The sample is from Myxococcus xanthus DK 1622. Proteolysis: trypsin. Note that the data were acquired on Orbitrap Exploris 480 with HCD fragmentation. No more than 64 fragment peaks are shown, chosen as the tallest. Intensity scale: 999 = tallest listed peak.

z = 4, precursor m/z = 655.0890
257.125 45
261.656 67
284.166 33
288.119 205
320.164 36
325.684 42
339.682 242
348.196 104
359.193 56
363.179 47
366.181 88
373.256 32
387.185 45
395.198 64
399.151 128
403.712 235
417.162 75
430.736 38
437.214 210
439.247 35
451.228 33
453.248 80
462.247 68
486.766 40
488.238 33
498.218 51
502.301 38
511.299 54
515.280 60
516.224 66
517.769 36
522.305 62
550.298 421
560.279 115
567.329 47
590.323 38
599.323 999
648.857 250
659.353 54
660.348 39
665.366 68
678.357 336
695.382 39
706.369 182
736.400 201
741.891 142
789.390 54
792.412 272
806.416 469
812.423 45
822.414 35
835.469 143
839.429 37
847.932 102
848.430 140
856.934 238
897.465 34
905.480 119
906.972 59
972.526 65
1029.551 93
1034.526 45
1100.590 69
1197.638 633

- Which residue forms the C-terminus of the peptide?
  Residue: arginine (R).

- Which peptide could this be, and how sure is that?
  VHEAIQQVETADVPAGHVAYEVVR [very high, 99%]

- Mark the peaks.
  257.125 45 QQ internal
261.656 67 unknown
284.166 33 unknown
288.119 205 TAD internal
320.164 36 unknown
325.684 42 unknown
339.682 242 b6(2+)
348.196 104 unknown
359.193 56 unknown
363.179 47 PAGH internal
366.181 88 b3
373.256 32 y3
387.185 45 TADV internal
395.198 64 b7-NH3(2+)
399.151 128 unknown
403.712 235 b7(2+)
417.162 75 ETAD internal
430.736 38 unknown
437.214 210 b4
439.247 35 unknown
451.228 33 HEAI internal
453.248 80 b8(2+)
462.247 68 PAGHV internal
486.766 40 y8(2+)
488.238 33 unknown
498.218 51 unknown
502.301 38 y4
511.299 54 unknown
515.280 60 y9(2+)
516.224 66 unknown
517.769 36 b9(2+)
522.305 62 a5
550.298 421 b5
560.279 115 unknown
567.329 47 unknown
590.323 38 y11-H2O(2+)
599.323 999 y11(2+)
648.857 250 y12(2+)
659.353 54 unknown
660.348 39 b6-H2O
665.366 68 y5
678.357 336 b6
695.382 39 unknown
706.369 182 y13(2+)
736.400 201 y6
741.891 142 y14(2+)
789.390 54 b7-NH3
792.412 272 y15(2+)
806.416 469 b7
812.423 45 unknown
822.414 35 unknown
835.469 143 y7
839.429 37 unknown
847.932 102 y16-H2O(2+)
848.430 140 y16-H2O(2+) iso1
856.934 238 y16(2+)
897.465 34 y17-H2O(2+)
905.480 119 b8
906.972 59 unknown
972.526 65 y8
1029.551 93 y9
1034.526 45 b9
1100.590 69 y10
1197.638 633 y11

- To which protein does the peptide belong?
  Protein GrpE (grpE, P95333), residues 173 to 196.

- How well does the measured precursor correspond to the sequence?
  The calculated m/z equals 655.0897; accordingly, the error equals -1.0 ppm.

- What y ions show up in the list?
  y3, y4, y5, y6, y7, y8, y9, y10, y11, y12, y13, y14, y15 and y16.

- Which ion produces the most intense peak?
  It is y11(2+) at m/z 599.323: the last 11 residues (PAGHVAYEVVR), charge 2+.